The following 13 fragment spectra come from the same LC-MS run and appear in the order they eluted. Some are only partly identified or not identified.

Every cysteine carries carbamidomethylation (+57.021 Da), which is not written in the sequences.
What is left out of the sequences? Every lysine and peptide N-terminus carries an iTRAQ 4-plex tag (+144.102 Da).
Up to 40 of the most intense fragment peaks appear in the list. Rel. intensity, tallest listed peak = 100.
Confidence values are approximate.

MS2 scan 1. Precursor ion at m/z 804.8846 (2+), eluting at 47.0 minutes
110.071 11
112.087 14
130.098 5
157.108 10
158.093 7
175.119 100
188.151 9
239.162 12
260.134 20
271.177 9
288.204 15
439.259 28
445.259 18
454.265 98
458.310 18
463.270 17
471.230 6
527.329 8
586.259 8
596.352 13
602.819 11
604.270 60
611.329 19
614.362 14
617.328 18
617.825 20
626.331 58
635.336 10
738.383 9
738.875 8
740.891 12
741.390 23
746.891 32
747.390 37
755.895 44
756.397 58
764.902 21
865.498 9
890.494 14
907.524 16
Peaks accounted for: {"y(1)": 175.119, "y(8)-H3PO4 2+": 454.265, "b(5)": 604.270, "y(12)-H3PO4 2+": 626.331, "p-H3PO4 2+ isotope": 756.397, "p-H3PO4 2+": 755.895, "b(1)": 260.134, "y(4)": 458.310, "y(8)-H3PO4": 907.524, "y(2)": 288.204, "imm. R-NH3": 112.087, "y(6)-H3PO4": 614.362, "imm. H": 110.071, "y(1)-H2O": 157.108, "y(2)-NH3": 271.177, "b(5)-H2O": 586.259, "y(5)-H3PO4": 527.329, "y(1)-NH3": 158.093, "b(4)-H2O": 471.230}
Proposed sequence: DAGTDHRSS[Phospho]GIIR
Confidence: strong
Not ruled out: DAGTDHRS[Phospho]SGIIR (very weak)
Too few site-determining ions to place the modification firmly.
Calculated mass: 1607.7539 Da
Error: +0.5 ppm

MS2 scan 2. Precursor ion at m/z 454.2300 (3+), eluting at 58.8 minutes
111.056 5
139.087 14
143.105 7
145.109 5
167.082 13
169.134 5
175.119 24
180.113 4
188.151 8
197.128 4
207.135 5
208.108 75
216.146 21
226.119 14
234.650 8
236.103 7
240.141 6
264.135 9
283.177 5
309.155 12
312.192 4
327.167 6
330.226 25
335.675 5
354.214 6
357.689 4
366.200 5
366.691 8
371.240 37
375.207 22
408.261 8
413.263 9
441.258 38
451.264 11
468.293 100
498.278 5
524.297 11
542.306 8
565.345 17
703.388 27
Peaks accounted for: {"y(4)": 468.293, "b(3)": 441.258, "y(3)": 371.240, "y(1)": 175.119, "b(1)": 216.146, "y(5)": 565.345, "int. PQ": 226.119, "int. PQT-H2O": 309.155, "b(4)-H2O": 524.297, "y(4)-NH3": 451.264, "a(3)": 413.263, "b(4)": 542.306, "y(4) 2+": 234.650, "a(1)": 188.151, "y(3)-NH3": 354.214, "int. PQT": 327.167, "y(5) 2+": 283.177, "whole tag": 145.109, "int. PV-CO": 169.134, "int. PV": 197.128}
Proposed sequence: APQTSS[Phospho]PPPVR
Confidence: strong
Not ruled out: APQTS[Phospho]SPPPVR (very weak)
Too few site-determining ions to place the modification firmly.
Calculated mass: 1359.6670 Da
Error: +0.9 ppm

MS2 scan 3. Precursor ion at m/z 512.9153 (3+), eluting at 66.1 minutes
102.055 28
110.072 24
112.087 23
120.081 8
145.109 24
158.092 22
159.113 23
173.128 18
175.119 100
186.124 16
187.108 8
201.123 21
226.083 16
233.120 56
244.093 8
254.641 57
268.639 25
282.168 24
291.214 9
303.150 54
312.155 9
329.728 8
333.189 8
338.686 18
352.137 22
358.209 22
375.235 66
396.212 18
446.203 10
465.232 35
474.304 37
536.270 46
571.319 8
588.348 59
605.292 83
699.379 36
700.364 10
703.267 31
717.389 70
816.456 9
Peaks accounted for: {"y(1)": 175.119, "y(6)": 717.389, "y(3)": 375.235, "y(5)": 588.348, "b(3)-H3PO4 2+": 233.120, "b(4)-H3PO4": 536.270, "y(4)": 474.304, "y(6)-H2O": 699.379, "b(3)-H3PO4": 465.232, "b(5)-H2O": 703.267, "imm. E": 102.055, "b(4)-H3PO4 2+": 268.639, "b(1)": 282.168, "imm. H": 110.072, "whole tag": 145.109, "imm. R-NH3": 112.087, "int. SV-CO": 159.113, "y(3)-NH3": 358.209, "b(5)-H2O 2+": 352.137, "y(1)-NH3": 158.092, "int. SL": 201.123, "b(2)": 396.212, "int. SL-CO": 173.128, "int. EN-H2O": 226.083, "y(6)-NH3": 700.364, "y(7)": 816.456, "b(5)-H3PO4 2+": 312.155, "int. SV": 187.108, "int. EN": 244.093, "y(5)-NH3": 571.319}
Proposed sequence: HNS[Phospho]ASVENVSLR
Confidence: very strong
Not ruled out: -
Calculated mass: 1535.7215 Da
Error: +1.7 ppm
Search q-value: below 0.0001

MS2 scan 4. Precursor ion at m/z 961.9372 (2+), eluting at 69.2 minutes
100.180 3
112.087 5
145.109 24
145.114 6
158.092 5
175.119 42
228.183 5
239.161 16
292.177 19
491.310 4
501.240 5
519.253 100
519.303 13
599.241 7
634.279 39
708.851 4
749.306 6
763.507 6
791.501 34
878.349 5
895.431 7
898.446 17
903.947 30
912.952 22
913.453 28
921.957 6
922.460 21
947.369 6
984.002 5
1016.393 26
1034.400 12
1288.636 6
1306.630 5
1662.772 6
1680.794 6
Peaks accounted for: {"y(5)": 519.253, "y(1)": 175.119, "y(6)": 634.279, "b(4)": 791.501, "p-H3PO4 2+ isotope": 913.453, "whole tag": 145.109, "p-H3PO4 2+": 912.952, "b(1)": 292.177, "b(3)": 519.303, "y(10)-H3PO4": 1034.400, "a(4)": 763.507, "y(9)-H3PO4": 947.369, "y(7)": 749.306, "y(8)": 878.349, "y(1)-NH3": 158.092, "y(5)-H2O": 501.240, "imm. R-NH3": 112.087, "a(3)": 491.310}
Proposed sequence: FLNKSS[Phospho]EDDGASER
Confidence: strong
Not ruled out: FLNKS[Phospho]SEDDGASER (very weak)
Too few site-determining ions to place the modification firmly.
Calculated mass: 1921.8662 Da
Error: -3.3 ppm

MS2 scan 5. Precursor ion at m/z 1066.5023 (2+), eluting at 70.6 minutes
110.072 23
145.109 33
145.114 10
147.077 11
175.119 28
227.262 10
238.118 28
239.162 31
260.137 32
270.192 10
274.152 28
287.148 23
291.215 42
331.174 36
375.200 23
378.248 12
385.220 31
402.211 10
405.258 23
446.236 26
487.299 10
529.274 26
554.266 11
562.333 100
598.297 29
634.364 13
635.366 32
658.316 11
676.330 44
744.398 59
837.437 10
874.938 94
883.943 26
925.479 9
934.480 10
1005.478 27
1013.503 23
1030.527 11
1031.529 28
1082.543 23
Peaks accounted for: {"y(4)": 562.333, "y(1)": 291.215, "b(2)": 331.174, "whole tag": 145.109, "b(1)": 260.137, "b(5)-H3PO4": 598.297, "b(4)": 529.274, "y(10)": 1082.543, "y(2)": 378.248, "y(7)": 837.437}
Proposed sequence: DAPTS[Phospho]PASVASSSSTPSSK
Confidence: strong
Not ruled out: -
Calculated mass: 2130.9926 Da
Error: -1.2 ppm
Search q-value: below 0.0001

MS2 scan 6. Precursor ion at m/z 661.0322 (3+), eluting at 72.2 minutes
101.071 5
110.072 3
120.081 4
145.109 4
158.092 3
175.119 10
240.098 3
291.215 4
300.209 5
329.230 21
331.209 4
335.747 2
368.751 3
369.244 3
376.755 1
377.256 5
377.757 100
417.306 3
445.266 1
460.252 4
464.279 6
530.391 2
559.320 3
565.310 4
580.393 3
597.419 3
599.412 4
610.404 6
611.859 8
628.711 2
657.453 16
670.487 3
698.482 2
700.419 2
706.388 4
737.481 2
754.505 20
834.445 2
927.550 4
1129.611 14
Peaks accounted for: {"y(5) 2+": 377.757, "y(4) 2+": 329.230, "y(5)": 754.505, "y(4)": 657.453, "b(9)-H3PO4": 1129.611, "y(1)": 175.119, "b(7)-H3PO4 2+": 464.279, "b(3)-H3PO4 2+": 300.209, "b(9)-H3PO4 2+": 565.310, "whole tag": 145.109, "b(7)-H3PO4": 927.550, "b(3)-H3PO4": 599.412, "int. PPLK": 580.393, "y(5)-NH3 2+": 369.244, "y(1)-NH3": 158.092, "b(1)": 417.306, "y(5)-NH3": 737.481, "b(2)": 530.391, "b(4)-H3PO4": 698.482}
Proposed sequence: KLS[Phospho]VGGDSDPPLKR
Confidence: very strong
Not ruled out: -
Calculated mass: 1980.0771 Da
Error: -1.2 ppm
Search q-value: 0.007

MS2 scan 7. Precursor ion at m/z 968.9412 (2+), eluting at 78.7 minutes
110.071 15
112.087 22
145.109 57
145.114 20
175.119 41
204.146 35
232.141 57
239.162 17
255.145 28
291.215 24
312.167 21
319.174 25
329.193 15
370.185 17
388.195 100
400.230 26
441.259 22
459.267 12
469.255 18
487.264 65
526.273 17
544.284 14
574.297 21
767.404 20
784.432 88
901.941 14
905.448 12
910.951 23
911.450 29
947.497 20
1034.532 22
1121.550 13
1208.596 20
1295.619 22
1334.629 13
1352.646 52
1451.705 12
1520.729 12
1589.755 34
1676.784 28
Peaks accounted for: {"b(3)-H3PO4": 388.195, "y(8)": 784.432, "y(5)": 487.264, "whole tag": 145.109, "b(1)": 232.141, "y(14)": 1352.646, "y(1)": 175.119, "a(1)": 204.146, "y(2)-NH3": 255.145, "y(4)": 400.230, "b(2)": 319.174, "y(10)": 1034.532, "y(13)": 1295.619, "imm. R-NH3": 112.087, "y(6)": 574.297, "y(3)-NH3": 312.167, "y(12)": 1208.596, "y(8)-NH3": 767.404, "y(9)": 947.497, "y(5)-H2O": 469.255, "y(3)": 329.193, "b(5)-H3PO4": 544.284, "y(11)": 1121.550, "y(14)-H2O": 1334.629, "y(16)-H3PO4": 1520.729, "y(15)": 1451.705}
Proposed sequence: SSS[Phospho]VGSSSSYPISSAGPR
Confidence: very strong
Not ruled out: -
Calculated mass: 1935.8697 Da
Error: -1.0 ppm
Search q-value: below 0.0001

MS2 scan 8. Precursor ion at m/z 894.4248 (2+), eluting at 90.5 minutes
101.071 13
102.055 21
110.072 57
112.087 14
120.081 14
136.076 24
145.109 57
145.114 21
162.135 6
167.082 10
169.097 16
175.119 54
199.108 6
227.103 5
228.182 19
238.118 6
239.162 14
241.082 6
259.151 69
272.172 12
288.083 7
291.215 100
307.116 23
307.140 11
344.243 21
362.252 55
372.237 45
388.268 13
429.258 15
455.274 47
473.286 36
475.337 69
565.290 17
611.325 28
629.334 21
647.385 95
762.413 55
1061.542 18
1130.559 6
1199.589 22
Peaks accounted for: {"y(1)": 291.215, "y(3)": 475.337, "b(1)": 259.151, "whole tag": 145.109, "y(2)": 362.252, "b(2)": 372.237, "a(2)": 344.243}
Proposed sequence: NIS[Phospho]KS[Phospho]M[Oxidation]GMLAK
Confidence: moderate
Not ruled out: NIS[Phospho]KS[Phospho]MGM[Oxidation]LAK (very weak)
Too few site-determining ions to place the modification firmly.

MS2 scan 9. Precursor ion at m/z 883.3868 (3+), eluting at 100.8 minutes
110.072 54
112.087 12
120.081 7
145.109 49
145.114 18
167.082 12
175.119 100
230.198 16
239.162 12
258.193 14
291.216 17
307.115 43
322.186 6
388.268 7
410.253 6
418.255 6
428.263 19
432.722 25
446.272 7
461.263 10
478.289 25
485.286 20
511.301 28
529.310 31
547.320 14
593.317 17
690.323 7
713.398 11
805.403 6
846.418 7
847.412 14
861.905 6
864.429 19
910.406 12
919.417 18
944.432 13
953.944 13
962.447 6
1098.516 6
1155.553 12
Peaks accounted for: {"y(1)": 175.119, "imm. H": 110.072, "whole tag": 145.109, "b(4)-H2O": 529.310, "y(7) 2+": 432.722, "y(3)": 478.289, "y(7)": 864.429, "b(3)-H2O": 428.263, "y(4)": 593.317, "a(1)": 230.198, "y(7)-NH3": 847.412, "b(1)": 258.193, "b(4)": 547.320, "imm. R-NH3": 112.087, "b(6)-H3PO4": 713.398, "y(3)-NH3": 461.263, "imm. F": 120.081, "y(7)-H2O": 846.418, "y(5)-H2O": 690.323, "b(3)": 446.272}
Proposed sequence: LSTTPS[Phospho]PTNS[Phospho]LHEDGVDDFRR
Confidence: weak
Not ruled out: LSTTPS[Phospho]PT[Phospho]NSLHEDGVDDFRR (very weak); LSTTPSPT[Phospho]NS[Phospho]LHEDGVDDFRR (very weak)
Too few site-determining ions to place the modification firmly.

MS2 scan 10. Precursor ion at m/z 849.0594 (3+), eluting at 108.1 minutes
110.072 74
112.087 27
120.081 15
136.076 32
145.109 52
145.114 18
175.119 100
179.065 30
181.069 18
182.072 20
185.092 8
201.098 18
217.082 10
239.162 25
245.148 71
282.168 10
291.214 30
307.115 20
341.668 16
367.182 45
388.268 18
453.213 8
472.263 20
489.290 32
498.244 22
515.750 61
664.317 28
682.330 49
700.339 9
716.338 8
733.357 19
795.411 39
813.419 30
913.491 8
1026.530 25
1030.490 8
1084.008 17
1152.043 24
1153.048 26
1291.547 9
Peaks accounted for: {"y(1)": 175.119, "imm. H": 110.072, "y(4) 2+": 245.148, "y(9)-H3PO4 2+": 515.750, "whole tag": 145.109, "b(5)-H2O": 682.330, "y(6) 2+": 367.182, "b(6)-H2O": 795.411, "imm. Y": 136.076, "y(4)": 489.290, "b(6)": 813.419, "imm. R-NH3": 112.087, "b(8)": 1026.530, "b(3)": 498.244, "y(4)-NH3": 472.263, "y(6)": 733.357, "b(5)-H2O 2+": 341.668, "b(1)": 282.168, "int. SE": 217.082, "b(5)": 700.339, "y(6)-NH3": 716.338, "y(9)-H3PO4": 1030.490}
Proposed sequence: HSETTLVNIYDLS[Phospho]DEDTGRR
Confidence: strong
Not ruled out: -
Calculated mass: 2544.1615 Da
Error: -2.0 ppm

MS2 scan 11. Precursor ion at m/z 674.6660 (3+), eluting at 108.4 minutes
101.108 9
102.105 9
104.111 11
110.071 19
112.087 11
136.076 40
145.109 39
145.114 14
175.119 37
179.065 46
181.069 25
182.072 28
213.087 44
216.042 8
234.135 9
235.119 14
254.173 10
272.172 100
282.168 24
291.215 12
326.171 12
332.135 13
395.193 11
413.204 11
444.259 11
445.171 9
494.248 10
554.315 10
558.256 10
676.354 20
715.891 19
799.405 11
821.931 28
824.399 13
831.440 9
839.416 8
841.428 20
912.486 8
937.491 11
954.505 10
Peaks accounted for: {"y(2)": 272.172, "int. PD": 213.087, "imm. Y": 136.076, "whole tag": 145.109, "y(1)": 175.119, "y(15)-H3PO4 2+": 821.931, "b(1)": 282.168, "y(8)-H3PO4": 841.428, "b(5)-H2O": 676.354, "y(13)-H3PO4 2+": 715.891, "imm. H": 110.071, "int. PDI": 326.171, "imm. R-NH3": 112.087, "int. PDIS": 413.204, "a(1)": 254.173, "y(5)-H3PO4": 554.315, "y(9)-H3PO4": 954.505, "b(3)": 494.248, "b(6)-H2O": 839.416}
Proposed sequence: HPDISYILGTEGRS[Phospho]PR
Confidence: strong
Not ruled out: -
Calculated mass: 2020.9853 Da
Error: -4.5 ppm
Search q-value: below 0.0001

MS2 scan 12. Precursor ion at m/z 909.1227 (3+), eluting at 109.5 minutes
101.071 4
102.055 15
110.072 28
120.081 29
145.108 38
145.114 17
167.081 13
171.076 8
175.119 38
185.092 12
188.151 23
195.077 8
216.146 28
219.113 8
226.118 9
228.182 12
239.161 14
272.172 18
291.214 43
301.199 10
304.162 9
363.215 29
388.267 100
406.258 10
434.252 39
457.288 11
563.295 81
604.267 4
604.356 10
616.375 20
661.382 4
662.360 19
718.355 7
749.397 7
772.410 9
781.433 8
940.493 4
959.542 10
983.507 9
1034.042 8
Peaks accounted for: {"y(2)": 388.267, "b(4)": 563.295, "y(1)": 291.214, "b(3)": 434.252, "whole tag": 145.108, "imm. F": 120.081, "b(2)": 363.215, "b(1)": 216.146, "a(1)": 188.151, "y(9)-H3PO4 2+": 616.375, "b(5)": 662.360, "imm. E": 102.055, "y(3)-H3PO4": 457.288, "a(3)": 406.258, "y(4)-H3PO4": 604.356, "y(8)-H3PO4": 959.542, "y(16)-H3PO4 2+": 983.507, "int. FA": 219.113, "y(12)-H3PO4 2+": 781.433, "b(6)": 749.397, "imm. Q": 101.071, "y(5)-H3PO4": 661.382}
Proposed sequence: AFAEVSSTETNDKGLQGFS[Phospho]PK
Confidence: very strong
Not ruled out: -
Calculated mass: 2724.3373 Da
Error: +3.3 ppm

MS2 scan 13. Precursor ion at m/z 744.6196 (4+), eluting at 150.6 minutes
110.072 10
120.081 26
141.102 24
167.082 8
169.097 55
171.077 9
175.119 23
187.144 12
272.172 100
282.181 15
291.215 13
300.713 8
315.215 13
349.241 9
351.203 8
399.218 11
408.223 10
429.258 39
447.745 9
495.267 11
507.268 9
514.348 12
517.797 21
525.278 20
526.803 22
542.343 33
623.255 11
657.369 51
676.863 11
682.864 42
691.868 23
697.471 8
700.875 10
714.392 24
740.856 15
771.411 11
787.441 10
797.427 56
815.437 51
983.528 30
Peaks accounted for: {"y(2)": 272.172, "b(7)-H2O": 797.427, "int. PA": 169.097, "b(7)": 815.437, "b(5)": 657.369, "b(3)": 429.258, "b(4)": 542.343, "b(9)": 983.528, "imm. F": 120.081, "b(6)": 714.392, "int. PA-CO": 141.102, "y(1)": 175.119, "y(9)-H3PO4 2+": 526.803, "y(5)-H3PO4": 525.278, "int. PAL": 282.181, "y(13)-H3PO4 2+": 740.856, "b(2)": 315.215, "a(4)": 514.348, "y(5)": 623.255, "a(7)": 787.441}
Proposed sequence: GLNLDGTPALSTLGGFS[Phospho]PASKPSS[Phospho]PR
Confidence: moderate
Not ruled out: GLNLDGTPALSTLGGFS[Phospho]PASKPS[Phospho]SPR (very weak); GLNLDGTPALS[Phospho]TLGGFSPASKPSS[Phospho]PR (very weak)
Too few site-determining ions to place the modification firmly.

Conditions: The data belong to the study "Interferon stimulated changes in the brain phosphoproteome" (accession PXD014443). The specimen is from Mus musculus. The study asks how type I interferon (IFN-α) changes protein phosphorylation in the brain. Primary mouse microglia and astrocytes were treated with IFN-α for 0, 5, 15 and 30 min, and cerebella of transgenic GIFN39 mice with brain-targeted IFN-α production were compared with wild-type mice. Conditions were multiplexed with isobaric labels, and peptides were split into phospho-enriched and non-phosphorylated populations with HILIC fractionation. Urea/thiourea lysis, reduction/alkylation, trypsin digestion, 4-plex iTRAQ labelling, phosphopeptide enrichment into single, multi and non-phosphorylated pools, offline HILIC fractionation (10 fractions), DDA on Q Exactive Plus. Sample conditions: material: primary astrocytes; extract: singly phosphorylated peptides; fraction: 2. The protease used was trypsin.